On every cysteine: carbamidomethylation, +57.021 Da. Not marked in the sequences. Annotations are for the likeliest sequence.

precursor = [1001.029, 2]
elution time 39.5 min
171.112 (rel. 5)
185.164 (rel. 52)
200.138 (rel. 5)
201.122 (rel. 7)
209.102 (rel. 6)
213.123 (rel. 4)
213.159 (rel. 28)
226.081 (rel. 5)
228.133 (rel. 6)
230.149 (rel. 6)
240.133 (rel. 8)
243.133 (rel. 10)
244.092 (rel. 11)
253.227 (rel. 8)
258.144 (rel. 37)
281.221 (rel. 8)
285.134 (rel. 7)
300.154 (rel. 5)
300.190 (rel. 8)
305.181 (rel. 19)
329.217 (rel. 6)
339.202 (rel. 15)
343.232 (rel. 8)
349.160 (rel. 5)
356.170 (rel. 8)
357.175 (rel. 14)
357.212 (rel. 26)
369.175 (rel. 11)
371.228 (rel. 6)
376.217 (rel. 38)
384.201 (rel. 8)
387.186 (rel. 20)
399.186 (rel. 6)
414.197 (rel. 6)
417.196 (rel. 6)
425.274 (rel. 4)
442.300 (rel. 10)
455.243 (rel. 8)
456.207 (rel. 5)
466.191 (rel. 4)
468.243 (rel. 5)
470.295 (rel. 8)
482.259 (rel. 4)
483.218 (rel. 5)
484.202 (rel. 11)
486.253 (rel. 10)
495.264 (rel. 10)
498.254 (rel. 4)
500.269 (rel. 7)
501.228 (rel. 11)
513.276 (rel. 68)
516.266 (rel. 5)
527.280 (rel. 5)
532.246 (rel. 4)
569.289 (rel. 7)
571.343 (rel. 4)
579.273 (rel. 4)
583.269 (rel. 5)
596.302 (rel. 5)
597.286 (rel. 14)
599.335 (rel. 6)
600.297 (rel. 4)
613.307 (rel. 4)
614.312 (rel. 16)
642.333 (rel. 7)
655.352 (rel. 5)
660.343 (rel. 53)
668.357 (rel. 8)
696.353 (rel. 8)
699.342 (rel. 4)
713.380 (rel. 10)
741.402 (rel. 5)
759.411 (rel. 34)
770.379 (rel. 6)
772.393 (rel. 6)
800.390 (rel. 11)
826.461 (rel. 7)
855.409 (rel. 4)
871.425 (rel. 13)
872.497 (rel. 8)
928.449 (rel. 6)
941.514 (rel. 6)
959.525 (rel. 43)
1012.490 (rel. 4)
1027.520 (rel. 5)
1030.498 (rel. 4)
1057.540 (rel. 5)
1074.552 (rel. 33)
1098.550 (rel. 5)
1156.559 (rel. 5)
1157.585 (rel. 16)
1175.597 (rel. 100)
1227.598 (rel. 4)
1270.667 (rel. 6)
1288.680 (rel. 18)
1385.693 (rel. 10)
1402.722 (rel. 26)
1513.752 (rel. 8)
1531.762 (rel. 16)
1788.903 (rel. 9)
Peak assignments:
| m/z | ion |
|---|---|
| 171.112 | int(GL) |
| 185.164 | a2 |
| 200.138 | int(NI-28) |
| 201.122 | int(IS) |
| 209.102 | int(HA) |
| 213.159 | b2 |
| 226.081 | int(EN-18) |
| 228.133 | int(NI) |
| 230.149 | y2-18 |
| 240.133 | int(ISG-18) |
| 243.133 | int(LE) |
| 244.092 | int(EN) |
| 258.144 | int(ISG) |
| 285.134 | int(FH) |
| 300.154 | int(GLE) |
| 300.190 | b3 |
| 305.181 | y3 |
| 329.217 | a4 |
| 339.202 | b4-18 |
| 356.170 | int(FHA) |
| 357.175 | int(LEN) |
| 357.212 | b4 |
| 371.228 | int(ISGL) |
| 376.217 | y4 |
| 384.201 | int(VFH) |
| 387.186 | int(SGLE) |
| 414.197 | int(GLEN) |
| 417.196 | int(ITDS) |
| 442.300 | a5 |
| 470.295 | b5 |
| 495.264 | y5-18 |
| 513.276 | y5 |
| 571.343 | a6 |
| 599.335 | b6 |
| 642.333 | y6-18 |
| 660.343 | y6 |
| 696.353 | b7-17 |
| 713.380 | b7 |
| 741.402 | y7-18 |
| 759.411 | y7 |
| 826.461 | b8 |
| 872.497 | y8 |
| 941.514 | y9-18 |
| 959.525 | y9 |
| 1074.552 | y10 |
| 1157.585 | y11-18 |
| 1175.597 | y11 |
| 1270.667 | y12-18 |
| 1288.680 | y12 |
| 1385.693 | y13-17 |
| 1402.722 | y13 |
| 1513.752 | y14-18 |
| 1531.762 | y14 |
| 1788.903 | y17 |
Putative peptide: VISGLENITDSIVFHAGTK - almost certain
Modifications: none; Calculated monoisotopic mass: 2000.0579 Da; Explained intensity: 75%; Bond coverage: 15 of 18; Protein: Phosphoribosylamine--glycine ligase (purD, A5FL49); Protein positions: 353-371

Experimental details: The sample was taken from Flavobacterium johnsoniae UW101. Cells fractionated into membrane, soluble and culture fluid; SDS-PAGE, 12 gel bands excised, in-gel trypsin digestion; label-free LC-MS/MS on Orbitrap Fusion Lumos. Recorded for this sample: strain: UW101; material: soluble fraction; extract: SDS-PAGE gel bands, trypsin digest. Digestion was done with trypsin. Mass spectrometer used: Orbitrap Fusion Lumos.